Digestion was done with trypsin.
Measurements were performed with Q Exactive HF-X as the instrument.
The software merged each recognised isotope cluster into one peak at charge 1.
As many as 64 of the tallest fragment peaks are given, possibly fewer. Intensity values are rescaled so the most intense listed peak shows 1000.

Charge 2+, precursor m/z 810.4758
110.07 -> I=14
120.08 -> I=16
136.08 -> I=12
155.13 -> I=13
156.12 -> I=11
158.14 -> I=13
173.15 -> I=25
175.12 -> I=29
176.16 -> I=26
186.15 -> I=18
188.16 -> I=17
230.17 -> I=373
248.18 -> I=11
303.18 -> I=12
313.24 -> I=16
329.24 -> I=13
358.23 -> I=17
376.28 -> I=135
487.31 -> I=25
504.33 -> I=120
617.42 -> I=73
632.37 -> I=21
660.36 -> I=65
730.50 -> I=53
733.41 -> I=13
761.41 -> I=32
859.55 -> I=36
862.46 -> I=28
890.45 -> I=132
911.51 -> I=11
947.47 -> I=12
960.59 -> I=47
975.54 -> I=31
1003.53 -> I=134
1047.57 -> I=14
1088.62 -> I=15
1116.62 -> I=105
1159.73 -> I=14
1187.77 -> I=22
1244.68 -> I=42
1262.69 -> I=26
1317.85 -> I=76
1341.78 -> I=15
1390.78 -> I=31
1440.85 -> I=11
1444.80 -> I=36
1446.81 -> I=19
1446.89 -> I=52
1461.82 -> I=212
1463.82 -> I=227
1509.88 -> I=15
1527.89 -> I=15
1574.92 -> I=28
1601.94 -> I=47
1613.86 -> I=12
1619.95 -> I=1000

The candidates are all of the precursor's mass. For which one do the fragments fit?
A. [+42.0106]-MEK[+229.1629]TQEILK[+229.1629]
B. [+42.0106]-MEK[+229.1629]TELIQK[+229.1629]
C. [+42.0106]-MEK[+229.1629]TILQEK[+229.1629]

B fits best. Matched b and y ions stand at 8 for A, 14 for B and 8 for C.

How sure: very high, 99%
Annotated peaks: 1619.95 [precursor] | 230.17 [cleaved tag] | 376.28 [y1] | 1003.53 [b6] | 890.45 [b5] | 504.33 [y2] | 1116.62 [b7] | 1317.85 [y7] | 617.42 [y3] | 660.36 [b3] | 730.50 [y4] | 1446.89 [y8] | 960.59 [y6] | 1244.68 [b8] | 859.55 [y5] | 761.41 [b4] | 975.54 [a6] | 862.46 [a5] | 487.31 [y2-NH3] | 632.37 [a3] | 1088.62 [a7] | 733.41 [a4]